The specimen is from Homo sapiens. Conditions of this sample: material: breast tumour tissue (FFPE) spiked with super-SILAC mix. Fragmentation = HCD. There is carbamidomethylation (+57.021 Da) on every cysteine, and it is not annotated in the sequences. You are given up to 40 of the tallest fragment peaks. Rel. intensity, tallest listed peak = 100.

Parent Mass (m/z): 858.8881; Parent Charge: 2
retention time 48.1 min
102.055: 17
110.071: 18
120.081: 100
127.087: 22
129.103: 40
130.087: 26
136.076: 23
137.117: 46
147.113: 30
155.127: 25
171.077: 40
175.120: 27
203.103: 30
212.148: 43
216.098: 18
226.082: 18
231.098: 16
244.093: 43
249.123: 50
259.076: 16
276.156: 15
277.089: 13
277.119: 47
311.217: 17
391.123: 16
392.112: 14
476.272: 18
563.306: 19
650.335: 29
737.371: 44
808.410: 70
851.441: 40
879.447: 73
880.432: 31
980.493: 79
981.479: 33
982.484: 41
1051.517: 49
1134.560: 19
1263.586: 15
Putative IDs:
1. FEQ[Deamidated]EMATAASSSSLEK, 95%
Modified residues: deamidation on Q3
Elemental formula: C71H113N17O30S
Mass error: +3.3 ppm
Explained intensity: 53%
Measured neutral mass: 1715.762 Da
Peaks accounted for: 120.08 (imm(F)); 980.49 (y10); 879.45 (y9); 808.41 (y8); 249.12 (a2); 1051.52 (y11); 277.12 (b2); 737.37 (y7); 129.10 (y1-H2O); 147.11 (y1); 650.34 (y6); 130.09 (y1-NH3); 563.31 (y5); 476.27 (y4); 102.06 (imm(E)); 276.16 (y2)